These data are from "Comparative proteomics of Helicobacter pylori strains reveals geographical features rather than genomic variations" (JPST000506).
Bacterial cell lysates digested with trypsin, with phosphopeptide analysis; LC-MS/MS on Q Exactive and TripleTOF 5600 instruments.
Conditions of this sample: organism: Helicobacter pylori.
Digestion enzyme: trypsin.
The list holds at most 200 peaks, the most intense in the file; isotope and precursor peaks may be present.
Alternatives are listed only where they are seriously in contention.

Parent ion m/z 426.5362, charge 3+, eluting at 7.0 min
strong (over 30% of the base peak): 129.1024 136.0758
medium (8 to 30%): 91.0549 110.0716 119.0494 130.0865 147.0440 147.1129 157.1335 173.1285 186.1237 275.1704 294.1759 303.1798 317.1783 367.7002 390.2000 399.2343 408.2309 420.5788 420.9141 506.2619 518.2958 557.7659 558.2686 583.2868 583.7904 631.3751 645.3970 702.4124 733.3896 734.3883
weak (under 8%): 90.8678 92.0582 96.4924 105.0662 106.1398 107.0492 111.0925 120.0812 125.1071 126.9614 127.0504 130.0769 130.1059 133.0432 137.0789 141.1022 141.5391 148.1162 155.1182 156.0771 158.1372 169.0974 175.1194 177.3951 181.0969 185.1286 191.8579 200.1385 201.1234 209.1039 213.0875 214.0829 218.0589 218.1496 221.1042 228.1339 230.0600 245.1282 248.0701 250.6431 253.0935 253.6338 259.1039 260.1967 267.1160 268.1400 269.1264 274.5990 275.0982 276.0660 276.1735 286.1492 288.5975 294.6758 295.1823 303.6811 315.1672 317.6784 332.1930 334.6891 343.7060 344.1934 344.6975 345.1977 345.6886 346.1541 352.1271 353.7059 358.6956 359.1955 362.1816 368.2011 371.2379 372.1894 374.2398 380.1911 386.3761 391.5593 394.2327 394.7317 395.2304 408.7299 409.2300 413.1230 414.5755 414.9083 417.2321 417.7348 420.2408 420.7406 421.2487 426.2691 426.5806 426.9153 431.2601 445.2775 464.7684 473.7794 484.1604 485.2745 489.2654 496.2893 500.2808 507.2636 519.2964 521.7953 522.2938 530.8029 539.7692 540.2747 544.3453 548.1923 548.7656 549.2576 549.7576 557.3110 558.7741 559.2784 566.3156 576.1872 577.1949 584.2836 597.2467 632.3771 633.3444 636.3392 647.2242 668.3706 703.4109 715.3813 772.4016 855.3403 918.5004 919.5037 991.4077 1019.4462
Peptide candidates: {"YC[Carbamidomethyl]DHALSGNLK": 0.99}
Elemental formula: C54H84N16O18S
Calculated monoisotopic mass: 1276.5870 Da
Precursor mass error: -0.2 ppm
Bond coverage: 9 of 10
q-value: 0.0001
Precursor neutral mass: 1276.587 Da
Annotated peaks: Imm-H at 110.0716, y1-H2O at 129.1024, y1-NH3 at 130.0865, y1-H2O isotope at 130.1059, Imm-C(cam) at 133.0432, Imm-Y at 136.0758, Imm-Y isotope at 137.0789, y1 at 147.1129, y1 isotope at 148.1162, y5-H2O 2+ at 250.6431, int(SGN) at 259.1039, y2 at 260.1967, b4 2+ at 288.5975, int(LSGN) at 372.1894, y3 at 374.2398, int(C[Carbamidomethyl]DH) at 413.1230, y8 2+ at 420.2408, y8 2+ isotope at 420.7406, y4 at 431.2601, int(C[Carbamidomethyl]DHA) at 484.1604, y5-H2O at 500.2808, y5 at 518.2958, y5 isotope at 519.2964, a4 at 548.1923, y10-H2O 2+ at 548.7656, y10-NH3 2+ at 549.2576, y10-NH3 2+ isotope at 549.7576, y10 2+ at 557.7659, y10 2+ isotope at 558.2686, y10 2+ 2nd isotope at 558.7741, y10 2+ 3rd isotope at 559.2784, b4 at 576.1872, b4 isotope at 577.1949, y6 at 631.3751, y6 isotope at 632.3771, b5 at 647.2242, y7 at 702.4124, y7 isotope at 703.4109
Looks chimeric with: ERIPHTVLNAK/3 at m/z 426.58, with y2 at 218.1496, b2 at 286.1492, y3 at 332.1930, b3 at 399.2343, y4 at 445.2775, b4 at 496.2893, y5 at 544.3453, b5 at 633.3444, y6 at 645.3970